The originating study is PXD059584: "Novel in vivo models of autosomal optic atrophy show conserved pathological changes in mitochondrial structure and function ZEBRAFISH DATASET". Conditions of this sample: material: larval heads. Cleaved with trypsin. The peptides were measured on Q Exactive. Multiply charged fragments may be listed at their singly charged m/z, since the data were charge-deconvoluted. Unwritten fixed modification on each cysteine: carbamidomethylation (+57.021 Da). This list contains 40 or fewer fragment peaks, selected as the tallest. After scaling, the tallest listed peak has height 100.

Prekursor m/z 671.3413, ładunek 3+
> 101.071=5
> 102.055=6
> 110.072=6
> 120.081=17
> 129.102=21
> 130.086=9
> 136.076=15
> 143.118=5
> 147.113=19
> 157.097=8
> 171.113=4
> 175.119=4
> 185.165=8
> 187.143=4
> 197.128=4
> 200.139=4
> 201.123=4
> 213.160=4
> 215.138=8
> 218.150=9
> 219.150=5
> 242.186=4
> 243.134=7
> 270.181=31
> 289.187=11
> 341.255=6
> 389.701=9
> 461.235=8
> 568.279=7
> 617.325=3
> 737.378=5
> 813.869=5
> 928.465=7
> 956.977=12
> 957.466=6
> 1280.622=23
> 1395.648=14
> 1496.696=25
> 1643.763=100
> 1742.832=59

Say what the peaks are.
y1 (147.113), y2 (218.150), y3 (289.187), y5 (461.235), y7 (737.378), y12 (1280.622), y13 (1395.648), y14 (1496.696), y15 (1643.763), y16 (1742.832), y17^2+ (928.465), y18^2+ (956.977), b2 (157.097), b3 (270.181), y1-NH3 (130.086), y2-H2O (200.139), y2-NH3 (201.123), y15-NH3^2+ (813.869), a2 (129.102), a3 (242.186), internal GI-CO (143.118), internal GI (171.113), internal IV-CO (185.165), internal IV (213.160), imm. Q (101.071), imm. F (120.081), imm. Y (136.076)

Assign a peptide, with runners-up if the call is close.
VGIVFTDGRSQDYIGDAAK (confidence 99%)

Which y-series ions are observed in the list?
y1, y2, y3, y5, y7, y12, y13, y14, y15, y16, y17 and y18.